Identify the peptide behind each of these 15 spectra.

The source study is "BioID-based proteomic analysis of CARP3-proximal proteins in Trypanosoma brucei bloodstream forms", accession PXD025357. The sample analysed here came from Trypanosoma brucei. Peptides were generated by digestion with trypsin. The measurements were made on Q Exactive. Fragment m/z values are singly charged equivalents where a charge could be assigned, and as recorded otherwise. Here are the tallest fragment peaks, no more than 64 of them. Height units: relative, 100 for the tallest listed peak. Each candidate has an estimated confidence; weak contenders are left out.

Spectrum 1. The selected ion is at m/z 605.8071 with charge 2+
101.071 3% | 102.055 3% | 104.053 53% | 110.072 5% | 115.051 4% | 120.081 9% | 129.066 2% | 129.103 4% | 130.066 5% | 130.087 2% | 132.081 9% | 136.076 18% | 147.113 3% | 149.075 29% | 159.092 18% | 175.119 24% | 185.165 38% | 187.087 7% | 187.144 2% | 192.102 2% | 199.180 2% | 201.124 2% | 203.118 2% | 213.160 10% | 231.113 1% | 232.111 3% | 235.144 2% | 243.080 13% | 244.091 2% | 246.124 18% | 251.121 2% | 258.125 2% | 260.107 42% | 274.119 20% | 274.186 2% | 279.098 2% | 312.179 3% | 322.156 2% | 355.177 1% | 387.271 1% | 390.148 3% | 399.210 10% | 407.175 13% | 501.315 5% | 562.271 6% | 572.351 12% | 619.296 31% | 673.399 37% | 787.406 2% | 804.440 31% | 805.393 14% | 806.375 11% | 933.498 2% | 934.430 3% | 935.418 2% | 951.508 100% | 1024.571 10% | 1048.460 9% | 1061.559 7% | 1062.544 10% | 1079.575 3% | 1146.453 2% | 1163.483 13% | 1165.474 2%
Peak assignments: [(175.119, "y1 +R"), (274.186, "y2 +V"), (387.271, "y3 +L"), (501.315, "y4 +N"), (572.351, "y5 +A"), (673.399, "y6 +T"), (804.440, "y7 +M"), (951.508, "y8 +F"), (1079.575, "y9 +Q"), (260.107, "b2 +MQ"), (407.175, "b3 +F"), (787.406, "y7-NH3"), (933.498, "y8-H2O"), (1061.559, "y9-H2O"), (1062.544, "y9-NH3"), (243.080, "b2-NH3"), (390.148, "b3-NH3"), (232.111, "a2"), (185.165, "int. LV-CO"), (213.160, "int. LV"), (101.071, "immonium Q"), (104.053, "immonium M"), (120.081, "immonium F")]
Candidate sequences: {"MQFMTANLVR": "99%"}
Formula: C52H87N15O14S2 | Cleavages seen: 9 of 9

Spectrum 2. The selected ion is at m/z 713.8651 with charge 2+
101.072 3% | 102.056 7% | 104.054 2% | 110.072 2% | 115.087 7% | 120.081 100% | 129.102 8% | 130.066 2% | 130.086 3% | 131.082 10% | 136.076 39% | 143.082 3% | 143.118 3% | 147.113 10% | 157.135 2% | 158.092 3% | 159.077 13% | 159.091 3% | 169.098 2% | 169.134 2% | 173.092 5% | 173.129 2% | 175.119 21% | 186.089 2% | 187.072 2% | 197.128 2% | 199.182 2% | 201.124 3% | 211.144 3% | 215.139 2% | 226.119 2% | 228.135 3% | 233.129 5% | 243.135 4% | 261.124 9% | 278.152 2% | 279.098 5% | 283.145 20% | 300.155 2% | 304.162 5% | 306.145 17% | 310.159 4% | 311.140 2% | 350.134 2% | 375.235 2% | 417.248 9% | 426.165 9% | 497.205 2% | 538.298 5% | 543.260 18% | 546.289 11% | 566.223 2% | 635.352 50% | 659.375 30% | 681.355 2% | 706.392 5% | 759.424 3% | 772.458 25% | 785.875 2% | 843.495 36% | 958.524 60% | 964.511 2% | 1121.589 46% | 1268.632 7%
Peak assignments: [(175.119, "y1 +R"), (304.162, "y2 +E"), (417.248, "y3 +L"), (546.289, "y4 +E"), (659.375, "y5 +L"), (772.458, "y6 +L"), (843.495, "y7 +A"), (958.524, "y8 +D"), (1121.589, "y9 +Y"), (159.077, "b2 +SA"), (306.145, "b3 +F"), (158.092, "y1-NH3"), (566.223, "b5-H2O"), (131.082, "a2"), (278.152, "a3"), (187.072, "int. DA"), (215.139, "int. LE-CO"), (243.135, "int. LE"), (279.098, "int. YD"), (283.145, "int. FY-CO"), (300.155, "int. DAL"), (311.140, "int. FY"), (350.134, "int. YDA"), (426.165, "int. FYD"), (497.205, "int. AFYD"), (102.056, "immonium E"), (120.081, "immonium F"), (136.076, "immonium Y")]
Candidate sequences: {"SAFYDALLELER": "99%"}
Formula: C65H99N15O21 | Cleavages seen: 10 of 11 | From protein: CCR4-NOT transcription complex subunit 11 (Tb08.26N11.430, Q581Y6)

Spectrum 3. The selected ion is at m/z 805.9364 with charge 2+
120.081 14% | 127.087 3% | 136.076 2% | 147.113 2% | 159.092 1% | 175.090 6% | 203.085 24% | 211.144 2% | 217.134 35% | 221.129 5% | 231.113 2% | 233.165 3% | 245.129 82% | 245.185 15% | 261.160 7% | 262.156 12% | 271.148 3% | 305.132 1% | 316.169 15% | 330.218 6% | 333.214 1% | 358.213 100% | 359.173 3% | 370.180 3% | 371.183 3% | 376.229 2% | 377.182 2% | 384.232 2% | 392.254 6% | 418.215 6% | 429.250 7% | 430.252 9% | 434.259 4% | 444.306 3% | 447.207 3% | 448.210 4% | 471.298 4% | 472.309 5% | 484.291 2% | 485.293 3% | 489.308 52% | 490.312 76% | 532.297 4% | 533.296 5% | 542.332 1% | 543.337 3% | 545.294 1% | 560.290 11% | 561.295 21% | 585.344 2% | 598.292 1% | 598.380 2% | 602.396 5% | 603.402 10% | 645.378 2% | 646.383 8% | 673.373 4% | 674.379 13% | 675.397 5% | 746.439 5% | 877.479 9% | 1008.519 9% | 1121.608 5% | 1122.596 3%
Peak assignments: [(147.113, "y1 +K"), (333.214, "y3 +SV"), (434.259, "y4 +T"), (675.397, "y6 +IQ"), (746.439, "y7 +A"), (877.479, "y8 +M"), (1008.519, "y9 +M"), (1121.608, "y10 +L"), (377.182, "b4"), (545.294, "y5-NH3"), (359.173, "b4-H2O"), (585.344, "b6-H2O"), (120.081, "immonium F")]
Candidate sequences: {"GAFTLLMMAIQTSVK": "90%"}
Formula: C72H123N17O20S2 | Cleavages seen: 9 of 14 | From protein: fructose-bisphosphatase (Tb09.211.0540, Q38EA4)

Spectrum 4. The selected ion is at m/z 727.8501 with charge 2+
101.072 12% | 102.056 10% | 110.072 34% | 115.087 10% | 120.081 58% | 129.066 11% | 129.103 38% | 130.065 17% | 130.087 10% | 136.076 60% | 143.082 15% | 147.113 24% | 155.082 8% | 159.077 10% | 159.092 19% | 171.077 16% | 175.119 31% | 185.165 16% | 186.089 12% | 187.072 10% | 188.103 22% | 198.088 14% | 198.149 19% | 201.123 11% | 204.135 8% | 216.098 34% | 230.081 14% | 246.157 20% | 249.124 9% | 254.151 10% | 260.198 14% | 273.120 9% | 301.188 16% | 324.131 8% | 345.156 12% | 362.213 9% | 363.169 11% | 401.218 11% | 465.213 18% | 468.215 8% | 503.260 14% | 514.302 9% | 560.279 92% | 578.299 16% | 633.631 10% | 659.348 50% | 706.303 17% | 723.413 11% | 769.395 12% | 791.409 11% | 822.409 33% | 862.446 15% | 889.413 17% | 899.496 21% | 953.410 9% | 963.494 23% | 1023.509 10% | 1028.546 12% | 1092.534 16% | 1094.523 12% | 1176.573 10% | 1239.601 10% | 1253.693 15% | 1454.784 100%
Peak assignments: [(147.113, "y1 +K"), (465.213, "y4 +NGM(ox)"), (578.299, "y5 +I"), (791.409, "y7 +NV"), (862.446, "y8 +A"), (963.494, "y9 +T"), (1092.534, "y10 +E"), (1239.601, "y11 +F"), (216.098, "b2 +NT"), (363.169, "b3 +F"), (129.103, "y1-H2O"), (130.087, "y1-NH3"), (401.218, "y4-CH4SO"), (514.302, "y5-CH4SO"), (899.496, "y9-CH4SO"), (198.088, "b2-H2O"), (345.156, "b3-H2O"), (188.103, "a2"), (102.056, "immonium E"), (120.081, "immonium F")]
Candidate sequences: {"NTFETANVINGM(ox)K": "99%"}
Formula: C61H99N17O22S | Cleavages seen: 8 of 12 | From protein: 60S ribosomal protein L17, putative (Tb10.61.2090, Q385T6)

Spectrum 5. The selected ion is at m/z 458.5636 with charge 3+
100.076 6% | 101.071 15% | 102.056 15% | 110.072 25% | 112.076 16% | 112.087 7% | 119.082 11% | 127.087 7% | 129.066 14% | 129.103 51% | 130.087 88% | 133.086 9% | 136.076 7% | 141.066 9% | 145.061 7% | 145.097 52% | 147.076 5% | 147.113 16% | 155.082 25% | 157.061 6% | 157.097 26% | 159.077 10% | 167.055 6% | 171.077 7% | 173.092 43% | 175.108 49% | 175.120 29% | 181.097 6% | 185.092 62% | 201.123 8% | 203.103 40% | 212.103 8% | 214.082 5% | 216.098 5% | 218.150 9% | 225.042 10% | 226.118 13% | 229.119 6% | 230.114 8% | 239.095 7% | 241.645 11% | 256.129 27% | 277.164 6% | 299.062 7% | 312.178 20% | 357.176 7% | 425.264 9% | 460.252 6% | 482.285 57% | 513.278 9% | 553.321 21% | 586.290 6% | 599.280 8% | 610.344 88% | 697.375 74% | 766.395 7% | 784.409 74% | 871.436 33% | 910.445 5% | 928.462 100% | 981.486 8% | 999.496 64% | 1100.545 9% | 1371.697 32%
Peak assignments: [(175.120, "y1 +R"), (312.178, "y2 +H"), (425.264, "y3 +L"), (482.285, "y4 +G"), (241.645, "y4++"), (553.321, "y5 +A"), (277.164, "y5++"), (610.344, "y6 +G"), (697.375, "y7 +S"), (784.409, "y8 +S"), (871.436, "y9 +S"), (928.462, "y10 +G"), (999.496, "y11 +A"), (1100.545, "y12 +T"), (586.290, "y13++ +A"), (203.103, "b2 +TT"), (766.395, "y8-H2O"), (910.445, "y10-H2O"), (981.486, "y11-H2O"), (185.092, "b2-H2O"), (256.129, "b3-H2O"), (357.176, "b4-H2O"), (175.108, "a2"), (101.071, "int. AG-CO"), (129.066, "int. AG"), (145.061, "int. GS"), (145.097, "int. TA-CO"), (155.082, "int. TA-H2O"), (173.092, "int. TA"), (212.103, "int. TAG-H2O"), (216.098, "int. AGS"), (230.114, "int. TAG"), (110.072, "immonium H"), (112.087, "immonium R-NH3")]
Candidate sequences: {"TTATAGSSSGAGLHR": "99%"}
Formula: C54H92N20O22 | Cleavages seen: 13 of 14 | From protein: Mitogen-activated protein kinase (Tb10.70.2070, Q38B88)

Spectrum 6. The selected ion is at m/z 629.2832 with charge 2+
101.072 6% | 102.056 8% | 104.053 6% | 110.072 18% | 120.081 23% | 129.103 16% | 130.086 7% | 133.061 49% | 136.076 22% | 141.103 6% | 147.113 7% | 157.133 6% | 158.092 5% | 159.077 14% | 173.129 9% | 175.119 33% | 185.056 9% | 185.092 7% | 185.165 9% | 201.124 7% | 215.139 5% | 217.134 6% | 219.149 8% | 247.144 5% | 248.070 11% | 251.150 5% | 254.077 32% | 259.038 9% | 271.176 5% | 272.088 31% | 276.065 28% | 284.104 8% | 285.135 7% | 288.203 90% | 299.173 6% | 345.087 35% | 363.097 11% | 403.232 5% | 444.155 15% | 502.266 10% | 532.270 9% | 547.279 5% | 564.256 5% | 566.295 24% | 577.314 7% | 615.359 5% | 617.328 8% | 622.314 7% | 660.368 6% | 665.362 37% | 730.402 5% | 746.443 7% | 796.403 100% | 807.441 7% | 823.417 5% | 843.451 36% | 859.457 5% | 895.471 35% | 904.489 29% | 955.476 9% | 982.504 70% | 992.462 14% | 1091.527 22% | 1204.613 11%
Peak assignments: [(175.119, "y1 +R"), (288.203, "y2 +L"), (403.232, "y3 +D"), (566.295, "y4 +Y"), (665.362, "y5 +V"), (796.403, "y6 +M"), (895.471, "y7 +V"), (982.504, "y8 +S"), (276.065, "b2 +DC(cam)"), (363.097, "b3 +S"), (158.092, "y1-NH3"), (271.176, "y2-NH3"), (345.087, "b3-H2O"), (444.155, "b4-H2O"), (248.070, "a2"), (104.053, "immonium M"), (136.076, "immonium Y")]
Candidate sequences: {"DC(cam)SVMVYDLR": "99%"}
Formula: C52H84N14O18S2 | Cleavages seen: 8 of 9 | From protein: Guanine nucleotide-binding beta subunit-like protein (Tb11.02.2510, Q385S8)

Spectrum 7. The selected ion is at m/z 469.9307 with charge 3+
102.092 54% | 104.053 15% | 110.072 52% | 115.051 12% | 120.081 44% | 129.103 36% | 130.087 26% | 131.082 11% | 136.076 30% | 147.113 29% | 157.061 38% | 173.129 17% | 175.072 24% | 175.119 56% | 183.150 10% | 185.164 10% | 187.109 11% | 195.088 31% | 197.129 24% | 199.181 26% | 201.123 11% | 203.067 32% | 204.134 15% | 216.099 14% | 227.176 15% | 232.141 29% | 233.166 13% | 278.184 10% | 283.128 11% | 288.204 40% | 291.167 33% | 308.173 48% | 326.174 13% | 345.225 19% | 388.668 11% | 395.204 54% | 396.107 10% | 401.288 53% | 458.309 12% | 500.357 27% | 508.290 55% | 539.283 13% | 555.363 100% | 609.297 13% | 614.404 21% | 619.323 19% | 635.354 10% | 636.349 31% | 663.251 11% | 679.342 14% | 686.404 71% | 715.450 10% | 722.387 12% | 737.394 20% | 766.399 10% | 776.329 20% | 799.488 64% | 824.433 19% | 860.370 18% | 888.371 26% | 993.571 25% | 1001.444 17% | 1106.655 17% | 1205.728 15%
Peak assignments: [(175.119, "y1 +R"), (232.141, "y2 +G"), (345.225, "y3 +I"), (458.309, "y4 +L"), (555.363, "y5 +P"), (278.184, "y5++"), (686.404, "y6 +M"), (799.488, "y7 +I"), (993.571, "y9 +GH"), (1106.655, "y10 +L"), (1205.728, "y11 +V"), (203.067, "b2 +SD"), (609.297, "b6"), (722.387, "b7 +I"), (175.072, "a2"), (308.173, "int. LGH"), (104.053, "immonium M"), (110.072, "immonium H")]
Candidate sequences: {"SDVLGHIMPLIGR": "99%"}
Formula: C62H106N18O17S | Cleavages seen: 10 of 12 | From protein: Lipin, putative (Tb07.10C21.580, Q582G0)

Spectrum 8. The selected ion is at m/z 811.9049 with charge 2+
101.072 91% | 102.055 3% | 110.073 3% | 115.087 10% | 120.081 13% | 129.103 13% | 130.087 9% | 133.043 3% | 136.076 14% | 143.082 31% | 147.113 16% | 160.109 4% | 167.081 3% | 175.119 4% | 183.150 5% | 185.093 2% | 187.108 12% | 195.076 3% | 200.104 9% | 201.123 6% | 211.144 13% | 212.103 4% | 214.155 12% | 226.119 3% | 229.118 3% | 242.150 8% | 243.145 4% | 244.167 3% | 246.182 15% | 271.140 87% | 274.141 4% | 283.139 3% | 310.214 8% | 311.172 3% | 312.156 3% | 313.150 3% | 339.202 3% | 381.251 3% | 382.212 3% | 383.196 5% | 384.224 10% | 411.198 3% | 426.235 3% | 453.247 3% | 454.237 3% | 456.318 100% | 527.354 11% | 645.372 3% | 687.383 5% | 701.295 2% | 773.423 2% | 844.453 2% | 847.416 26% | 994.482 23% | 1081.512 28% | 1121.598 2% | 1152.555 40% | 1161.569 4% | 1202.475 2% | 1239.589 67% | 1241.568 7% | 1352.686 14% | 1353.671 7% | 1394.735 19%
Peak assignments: [(147.113, "y1 +K"), (246.182, "y2 +V"), (456.318, "y4 +PL"), (527.354, "y5 +A"), (687.383, "y6 +C(cam)"), (847.416, "y7 +C(cam)"), (994.482, "y8 +F"), (1081.512, "y9 +S"), (1152.555, "y10 +A"), (1239.589, "y11 +S"), (143.082, "b2 +AA"), (271.140, "b3 +Q"), (384.224, "b4 +L"), (129.103, "y1-H2O"), (130.087, "y1-NH3"), (453.247, "b5-H2O"), (115.087, "a2"), (243.145, "a3"), (183.150, "int. PL-CO"), (200.104, "int. AQ"), (201.123, "int. LS"), (211.144, "int. PL"), (214.155, "int. QL-CO"), (242.150, "int. QL"), (310.214, "int. PLV"), (381.251, "int. APLV"), (101.072, "immonium Q"), (120.081, "immonium F"), (133.043, "immonium C(cam)")]
Candidate sequences: {"AAQLSASFC(cam)C(cam)APLVK": "99%"}
Formula: C70H115N19O21S2 | Cleavages seen: 12 of 14

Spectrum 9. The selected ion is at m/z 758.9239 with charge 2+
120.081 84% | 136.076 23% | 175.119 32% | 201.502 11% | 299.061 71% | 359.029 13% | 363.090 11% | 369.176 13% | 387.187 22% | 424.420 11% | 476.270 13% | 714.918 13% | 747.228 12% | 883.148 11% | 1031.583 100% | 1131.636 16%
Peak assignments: [(175.119, "y1 +R"), (476.270, "y4 +AMV"), (1031.583, "y9"), (387.187, "b4"), (369.176, "b4-H2O")]
Candidate sequences: {"VDTAVTEVLLAMVR": "90%"}
Formula: C66H117N17O21S | Cleavages seen: 4 of 13 | From protein: Endosomal trafficking protein RME-8, putative (Tb06.2N9.230, Q584Z0)

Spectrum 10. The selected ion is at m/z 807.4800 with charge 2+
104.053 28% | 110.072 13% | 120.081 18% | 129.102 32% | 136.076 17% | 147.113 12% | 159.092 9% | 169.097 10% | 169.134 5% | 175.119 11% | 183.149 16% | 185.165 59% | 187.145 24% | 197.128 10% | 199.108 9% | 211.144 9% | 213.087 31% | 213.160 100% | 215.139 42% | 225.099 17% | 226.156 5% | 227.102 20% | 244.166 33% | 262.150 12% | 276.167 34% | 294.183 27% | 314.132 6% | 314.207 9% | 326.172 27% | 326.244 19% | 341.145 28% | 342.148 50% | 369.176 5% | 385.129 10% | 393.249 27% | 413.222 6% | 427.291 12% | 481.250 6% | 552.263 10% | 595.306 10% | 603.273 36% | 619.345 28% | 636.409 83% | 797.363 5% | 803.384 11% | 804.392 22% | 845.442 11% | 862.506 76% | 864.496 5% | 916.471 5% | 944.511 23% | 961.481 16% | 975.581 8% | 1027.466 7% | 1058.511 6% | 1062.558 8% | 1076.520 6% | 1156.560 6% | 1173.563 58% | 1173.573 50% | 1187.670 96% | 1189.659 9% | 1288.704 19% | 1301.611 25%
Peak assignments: [(147.113, "y1 +K"), (244.166, "y2 +P"), (636.409, "y6"), (862.506, "y8 +PE"), (975.581, "y9 +L"), (1187.670, "y11 +PD"), (213.160, "b2 +IV"), (326.244, "b3 +I"), (427.291, "b4 +T"), (129.102, "y1-H2O"), (226.156, "y2-H2O"), (185.165, "a2"), (294.183, "int. PPV"), (314.132, "int. TPD"), (314.207, "int. VIT"), (326.172, "int. PDL"), (393.249, "int. PPVV"), (552.263, "int. PDLPE"), (619.345, "int. PEPPVV")]
Candidate sequences: {"IVITPDLPEPPVVPK": "99%"}
Formula: C77H128N16O21 | Cleavages seen: 8 of 14 | From protein: Right handed beta helix domain-containing protein (Tb04.2L9.1180, Q581R3)

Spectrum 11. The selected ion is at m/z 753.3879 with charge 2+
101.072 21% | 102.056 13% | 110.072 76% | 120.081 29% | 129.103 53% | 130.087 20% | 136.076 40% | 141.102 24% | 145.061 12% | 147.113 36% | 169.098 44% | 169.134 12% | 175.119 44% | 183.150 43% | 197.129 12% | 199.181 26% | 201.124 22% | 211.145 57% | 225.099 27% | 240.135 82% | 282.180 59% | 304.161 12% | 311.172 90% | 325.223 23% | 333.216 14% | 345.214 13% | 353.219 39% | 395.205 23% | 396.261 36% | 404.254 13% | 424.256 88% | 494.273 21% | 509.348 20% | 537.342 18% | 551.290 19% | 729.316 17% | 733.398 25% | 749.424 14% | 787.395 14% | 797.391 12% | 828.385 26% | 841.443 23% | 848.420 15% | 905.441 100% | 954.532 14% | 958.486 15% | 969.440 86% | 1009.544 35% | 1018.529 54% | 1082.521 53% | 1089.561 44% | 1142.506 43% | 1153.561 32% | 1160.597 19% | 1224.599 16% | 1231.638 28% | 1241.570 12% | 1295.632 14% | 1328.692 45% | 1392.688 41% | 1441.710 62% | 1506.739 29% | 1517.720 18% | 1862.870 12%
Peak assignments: [(147.113, "y1 +K"), (333.216, "y3 +SV"), (404.254, "y4 +A"), (551.290, "y5 +M(ox)"), (797.391, "y7 +M(ox)V"), (969.440, "y9 +GD"), (1082.521, "y10 +L"), (1153.561, "y11 +A"), (1224.599, "y12 +A"), (1295.632, "y13 +A"), (1392.688, "y14 +P"), (211.145, "b2 +LP"), (282.180, "b3 +A"), (353.219, "b4 +A"), (424.256, "b5 +A"), (537.342, "b6 +L"), (129.103, "y1-H2O"), (130.087, "y1-NH3"), (848.420, "y8-CH4SO"), (905.441, "y9-CH4SO"), (1018.529, "y10-CH4SO"), (1089.561, "y11-CH4SO"), (1160.597, "y12-CH4SO"), (1231.638, "y13-CH4SO"), (1328.692, "y14-CH4SO"), (183.150, "a2"), (325.223, "a4"), (396.261, "a5"), (509.348, "a6"), (240.135, "int. PAA"), (311.172, "int. PAAA")]
Candidate sequences: {"LPAAALGDM(ox)VM(ox)ASVK": "99%"}
Formula: C64H112N16O21S2 | Cleavages seen: 11 of 14 | From protein: 60S ribosomal protein L23, putative (Tb09.211.2630, Q38DP2)

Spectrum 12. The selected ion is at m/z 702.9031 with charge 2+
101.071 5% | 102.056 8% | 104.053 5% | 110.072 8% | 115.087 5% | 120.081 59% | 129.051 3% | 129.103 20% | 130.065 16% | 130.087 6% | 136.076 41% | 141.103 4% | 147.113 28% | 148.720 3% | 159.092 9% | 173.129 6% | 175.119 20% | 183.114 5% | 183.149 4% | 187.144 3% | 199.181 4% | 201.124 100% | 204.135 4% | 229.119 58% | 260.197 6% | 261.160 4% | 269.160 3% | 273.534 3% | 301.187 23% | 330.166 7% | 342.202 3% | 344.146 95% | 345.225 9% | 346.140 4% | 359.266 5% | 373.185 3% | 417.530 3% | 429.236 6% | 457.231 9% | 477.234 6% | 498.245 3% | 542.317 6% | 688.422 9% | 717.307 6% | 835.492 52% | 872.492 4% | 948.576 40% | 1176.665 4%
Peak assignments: [(147.113, "y1 +K"), (260.197, "y2 +L"), (359.266, "y3 +V"), (688.422, "y6 +SEL"), (835.492, "y7 +F"), (948.576, "y8 +I"), (229.119, "b2 +DL"), (344.146, "b3 +D"), (457.231, "b4 +I"), (129.103, "y1-H2O"), (130.087, "y1-NH3"), (201.124, "a2"), (429.236, "a4"), (261.160, "int. IF"), (330.166, "int. SEL"), (342.202, "int. LDI"), (477.234, "int. IFSE"), (102.056, "immonium E"), (120.081, "immonium F")]
Candidate sequences: {"DLDIIFSELVLK": "99%"}
Formula: C66H109N13O20 | Cleavages seen: 8 of 11 | From protein: Obg-like ATPase 1 (30M24.50, Q586U4)

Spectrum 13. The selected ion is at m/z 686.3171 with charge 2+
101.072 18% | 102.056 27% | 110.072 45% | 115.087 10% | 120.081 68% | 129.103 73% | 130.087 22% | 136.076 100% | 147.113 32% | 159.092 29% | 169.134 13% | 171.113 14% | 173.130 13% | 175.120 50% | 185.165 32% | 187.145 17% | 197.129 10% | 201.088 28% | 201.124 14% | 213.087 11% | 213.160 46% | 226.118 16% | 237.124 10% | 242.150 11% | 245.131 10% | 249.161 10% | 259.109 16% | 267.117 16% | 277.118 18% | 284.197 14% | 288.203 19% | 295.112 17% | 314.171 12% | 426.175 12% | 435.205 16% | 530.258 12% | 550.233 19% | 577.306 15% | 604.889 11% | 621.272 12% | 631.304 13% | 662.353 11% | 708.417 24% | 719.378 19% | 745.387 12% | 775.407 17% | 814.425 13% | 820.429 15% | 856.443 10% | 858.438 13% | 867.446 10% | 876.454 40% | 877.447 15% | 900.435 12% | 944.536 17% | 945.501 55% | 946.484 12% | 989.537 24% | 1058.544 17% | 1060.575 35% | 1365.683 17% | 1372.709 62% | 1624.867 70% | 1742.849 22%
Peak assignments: [(147.113, "y1 +K"), (662.353, "y6"), (719.378, "y7 +G"), (820.429, "y8 +T"), (277.118, "b2 +(ac)-SF"), (129.103, "y1-H2O"), (130.087, "y1-NH3"), (259.109, "b2-H2O"), (102.056, "a1"), (101.072, "immonium Q"), (120.081, "immonium F")]
Candidate sequences: {"(ac)-SFM(ox)QTGPASM(ox)LK": "90%"}
Formula: C58H94N14O20S2 | Cleavages seen: 5 of 11 | From protein: CCT-theta (Tb10.6k15.2330, Q38AE5)

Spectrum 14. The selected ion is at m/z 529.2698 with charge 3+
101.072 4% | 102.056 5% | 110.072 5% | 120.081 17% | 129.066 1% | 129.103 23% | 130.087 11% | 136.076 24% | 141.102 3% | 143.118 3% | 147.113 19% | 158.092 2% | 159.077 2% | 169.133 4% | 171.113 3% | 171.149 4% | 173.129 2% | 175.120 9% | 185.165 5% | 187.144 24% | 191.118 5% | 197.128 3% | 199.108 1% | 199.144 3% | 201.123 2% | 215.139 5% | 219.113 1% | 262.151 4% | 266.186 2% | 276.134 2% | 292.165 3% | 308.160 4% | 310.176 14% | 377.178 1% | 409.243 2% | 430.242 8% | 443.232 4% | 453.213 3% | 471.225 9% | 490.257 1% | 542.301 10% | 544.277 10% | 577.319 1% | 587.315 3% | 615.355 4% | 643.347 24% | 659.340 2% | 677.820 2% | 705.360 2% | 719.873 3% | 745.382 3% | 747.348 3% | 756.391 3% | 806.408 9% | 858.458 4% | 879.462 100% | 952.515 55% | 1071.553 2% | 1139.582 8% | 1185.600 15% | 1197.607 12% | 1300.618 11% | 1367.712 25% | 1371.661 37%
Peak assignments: [(175.120, "y1 +R"), (1071.553, "y10"), (1185.600, "y11 +N"), (1300.618, "y12 +D"), (1371.661, "y13 +A"), (215.139, "b2 +TL"), (158.092, "y1-NH3"), (677.820, "y13-NH3++"), (197.128, "b2-H2O"), (187.144, "a2"), (102.056, "immonium E")]
Candidate sequences: {"TLADNAAEVSPEGRR": "90%"}
Formula: C64H108N22O25 | Cleavages seen: 5 of 14 | From protein: Damage-control phosphatase ARMT1-like metal-binding domain-containing protein (Tb07.27E10.470, Q57ZG8)

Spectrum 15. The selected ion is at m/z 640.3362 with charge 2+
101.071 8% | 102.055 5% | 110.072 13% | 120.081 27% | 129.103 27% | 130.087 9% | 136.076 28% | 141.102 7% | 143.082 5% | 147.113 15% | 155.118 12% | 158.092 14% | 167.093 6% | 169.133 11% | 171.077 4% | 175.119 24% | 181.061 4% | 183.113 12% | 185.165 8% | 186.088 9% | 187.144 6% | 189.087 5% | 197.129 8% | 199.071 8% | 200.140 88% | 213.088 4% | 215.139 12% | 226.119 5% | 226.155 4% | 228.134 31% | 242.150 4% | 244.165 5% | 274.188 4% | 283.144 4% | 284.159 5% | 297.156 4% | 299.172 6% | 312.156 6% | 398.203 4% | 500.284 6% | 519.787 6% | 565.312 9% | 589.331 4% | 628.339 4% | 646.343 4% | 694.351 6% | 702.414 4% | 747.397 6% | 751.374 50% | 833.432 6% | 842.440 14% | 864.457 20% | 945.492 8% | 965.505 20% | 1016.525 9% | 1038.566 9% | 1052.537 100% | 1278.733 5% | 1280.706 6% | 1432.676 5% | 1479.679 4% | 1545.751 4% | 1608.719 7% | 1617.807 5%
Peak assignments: [(175.119, "y1 +R"), (274.188, "y2 +V"), (565.312, "y4 +QY"), (694.351, "y5 +E"), (751.374, "y6 +G"), (864.457, "y7 +L"), (965.505, "y8 +T"), (1052.537, "y9 +S"), (228.134, "b2 +NI"), (158.092, "y1-NH3"), (297.156, "b3-H2O"), (398.203, "b4-H2O"), (200.140, "a2"), (171.077, "int. ST-H2O"), (187.144, "int. TL-CO"), (189.087, "int. ST"), (197.129, "int. TL-H2O"), (215.139, "int. TL"), (101.071, "immonium Q"), (102.055, "immonium E"), (136.076, "immonium Y")]
Candidate sequences: {"NISTLGEQYVR": "99%"}
Formula: C55H90N16O19 | Cleavages seen: 8 of 10 | From protein: Nuclear pore complex protein (NUP155), putative (Tb10.6k15.2350, Q38AE7)